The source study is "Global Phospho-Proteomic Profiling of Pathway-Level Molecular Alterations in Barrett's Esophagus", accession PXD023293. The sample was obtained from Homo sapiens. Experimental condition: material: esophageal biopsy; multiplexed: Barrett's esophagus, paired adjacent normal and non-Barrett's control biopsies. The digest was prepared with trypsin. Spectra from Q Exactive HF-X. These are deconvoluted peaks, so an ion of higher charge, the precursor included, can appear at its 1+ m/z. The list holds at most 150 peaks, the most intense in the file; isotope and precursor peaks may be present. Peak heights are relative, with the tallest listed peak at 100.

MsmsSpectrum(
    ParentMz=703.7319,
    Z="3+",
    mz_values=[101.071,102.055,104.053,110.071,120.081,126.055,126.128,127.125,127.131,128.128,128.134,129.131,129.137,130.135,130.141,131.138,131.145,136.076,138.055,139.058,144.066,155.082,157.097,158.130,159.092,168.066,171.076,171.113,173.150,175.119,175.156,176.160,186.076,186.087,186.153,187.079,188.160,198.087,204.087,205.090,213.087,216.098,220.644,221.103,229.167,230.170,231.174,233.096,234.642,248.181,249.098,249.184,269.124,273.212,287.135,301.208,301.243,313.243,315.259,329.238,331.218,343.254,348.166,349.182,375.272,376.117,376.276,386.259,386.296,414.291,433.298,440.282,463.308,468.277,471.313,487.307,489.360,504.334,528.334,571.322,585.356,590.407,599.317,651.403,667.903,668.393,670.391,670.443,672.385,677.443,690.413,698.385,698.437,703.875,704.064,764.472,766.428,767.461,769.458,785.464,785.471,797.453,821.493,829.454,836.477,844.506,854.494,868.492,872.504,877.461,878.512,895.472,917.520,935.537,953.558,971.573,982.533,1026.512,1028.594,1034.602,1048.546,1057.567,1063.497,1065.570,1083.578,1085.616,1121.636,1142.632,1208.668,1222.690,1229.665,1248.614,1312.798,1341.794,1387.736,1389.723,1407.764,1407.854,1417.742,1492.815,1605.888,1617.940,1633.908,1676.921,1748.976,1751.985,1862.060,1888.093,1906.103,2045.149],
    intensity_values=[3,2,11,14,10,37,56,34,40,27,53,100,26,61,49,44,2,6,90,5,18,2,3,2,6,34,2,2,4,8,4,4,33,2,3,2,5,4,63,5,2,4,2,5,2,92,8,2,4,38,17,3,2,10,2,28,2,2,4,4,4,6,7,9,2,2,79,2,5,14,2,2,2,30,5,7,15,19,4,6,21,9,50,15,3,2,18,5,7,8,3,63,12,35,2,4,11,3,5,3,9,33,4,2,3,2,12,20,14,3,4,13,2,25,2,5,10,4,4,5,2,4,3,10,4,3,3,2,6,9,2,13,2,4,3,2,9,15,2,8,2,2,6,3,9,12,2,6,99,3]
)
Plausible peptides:
  [TMT6plex]-AIGGGLSSVGGGSSTIK[TMT6plex] and O-linked sugar of composition HexNAc1 (+203.079 Da), position not fixed by the fragments, fairly high
Measured neutral mass: 2108.174 Da
Ion assignments:
| m/z | ion |
|---|---|
| 129.131 | reporter ion |
| 1906.103 | Y0 |
| 230.170 | tag ion |
| 138.055 | oxonium HexNAc fragment |
| 376.276 | y1 |
| 204.087 | oxonium HexNAc |
| 130.135 | reporter ion |
| 126.128 | reporter ion |
| 128.134 | reporter ion |
| 130.141 | reporter ion |
| 131.138 | reporter ion |
| 127.131 | reporter ion |
| 168.066 | oxonium HexNAc-2H2O |
| 127.125 | reporter ion |
| 186.076 | oxonium HexNAc-H2O |
| 468.277 | y8²⁺ |
| 301.208 | b1 |
| 128.128 | reporter ion |
| 129.137 | reporter ion |
| 935.537 | y8 |
| 585.356 | b5 |
| 144.066 | oxonium HexNAc fragment |
| 489.360 | y2 |
| 872.504 | b8 |
| 414.291 | b2 |
| 698.437 | b6 |
| 854.494 | b8-H2O |
| 273.212 | a1 |
| 590.407 | y3 |
| 785.471 | b7 |
| 677.443 | y4 |
| 1492.815 | y15 |
| 231.174 | tag ion 13C |
| 1208.668 | y11 |
| 471.313 | b3 |
| 670.443 | a6 |
| 971.573 | b9 |
| 139.058 | oxonium HexNAc fragment 13C |
| 1034.602 | y9 |
| 205.090 | oxonium HexNAc 13C |
| 386.296 | a2 |
| 878.512 | y7 |
| 528.334 | b4 |
| 764.472 | y5 |
| 821.493 | y6 |
| 1028.594 | b10 |
| 767.461 | b7-H2O |
| 1121.636 | y10 |
| 1085.616 | b11 |
| 157.097 | int(VG) |
| 917.520 | y8-H2O |
| 131.145 | reporter ion |
| 187.079 | oxonium HexNAc-H2O 13C |
| 171.113 | int(IG) |
| 844.506 | a8 |